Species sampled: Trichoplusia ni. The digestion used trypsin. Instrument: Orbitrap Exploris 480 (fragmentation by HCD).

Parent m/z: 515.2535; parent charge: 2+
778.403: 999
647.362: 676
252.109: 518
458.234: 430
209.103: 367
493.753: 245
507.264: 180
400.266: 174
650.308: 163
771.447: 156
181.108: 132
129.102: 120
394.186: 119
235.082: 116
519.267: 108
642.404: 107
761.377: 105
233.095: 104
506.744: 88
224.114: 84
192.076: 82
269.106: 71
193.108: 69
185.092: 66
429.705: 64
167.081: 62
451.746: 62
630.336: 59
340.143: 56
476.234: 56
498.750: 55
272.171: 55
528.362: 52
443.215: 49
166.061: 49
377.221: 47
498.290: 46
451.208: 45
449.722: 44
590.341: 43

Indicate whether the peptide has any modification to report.
Yes, report carbamylation on the N-terminus.

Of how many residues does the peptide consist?
8 residues in total.

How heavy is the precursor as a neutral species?
Result 1028.492 Da; calc: (m/z − 1.00728) × 2.

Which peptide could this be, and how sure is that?
- (carb)-AHMGTRWK (85%)

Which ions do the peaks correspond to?
778.403 y_6; 647.362 y_5; 252.109 b_2; 458.234 y_7(2+); 129.102 y_1-H2O; 761.377 y_6-NH3; 506.744 precursor-NH3(2+); 224.114 a_2; 269.106 internal HM; 630.336 y_5-NH3; 449.722 y_7-NH3(2+); 590.341 y_4

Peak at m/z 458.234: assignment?
The peak at m/z 458.234 is y_7(2+): the last 7 residues (HMGTRWK), charge 2+.

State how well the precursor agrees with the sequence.
Computed m/z 515.2560, giving -4.8 ppm error.